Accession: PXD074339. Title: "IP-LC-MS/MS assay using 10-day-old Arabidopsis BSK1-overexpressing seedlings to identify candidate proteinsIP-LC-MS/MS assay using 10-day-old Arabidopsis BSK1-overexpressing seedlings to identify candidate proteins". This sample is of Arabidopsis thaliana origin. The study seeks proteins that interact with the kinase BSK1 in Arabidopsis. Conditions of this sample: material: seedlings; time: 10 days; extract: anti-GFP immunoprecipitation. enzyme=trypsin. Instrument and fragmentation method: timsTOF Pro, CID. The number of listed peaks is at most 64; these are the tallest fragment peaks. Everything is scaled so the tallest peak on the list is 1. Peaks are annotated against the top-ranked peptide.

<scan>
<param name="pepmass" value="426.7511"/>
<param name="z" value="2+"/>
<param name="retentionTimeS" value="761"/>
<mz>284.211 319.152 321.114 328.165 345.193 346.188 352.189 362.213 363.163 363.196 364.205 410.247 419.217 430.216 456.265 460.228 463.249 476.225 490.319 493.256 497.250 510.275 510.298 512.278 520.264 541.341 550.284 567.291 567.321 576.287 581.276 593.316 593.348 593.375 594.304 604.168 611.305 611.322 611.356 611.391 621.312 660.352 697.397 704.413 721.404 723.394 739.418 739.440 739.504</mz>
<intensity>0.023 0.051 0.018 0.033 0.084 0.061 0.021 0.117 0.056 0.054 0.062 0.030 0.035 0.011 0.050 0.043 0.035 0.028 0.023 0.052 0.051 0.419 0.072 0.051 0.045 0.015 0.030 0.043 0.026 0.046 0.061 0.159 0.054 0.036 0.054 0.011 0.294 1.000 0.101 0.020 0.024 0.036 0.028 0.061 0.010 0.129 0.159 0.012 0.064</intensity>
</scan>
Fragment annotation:
m/z 363.196: y3
m/z 510.275: y4
m/z 611.322: y5
m/z 739.418: y6
m/z 345.193: y3-H2O
m/z 721.404: y6-H2O
Top hit: LKTFSTR, probability 90%
Elemental formula: C38H65N11O11; Monoisotopic mass: 851.4865 Da; Precursor error: +1.3 ppm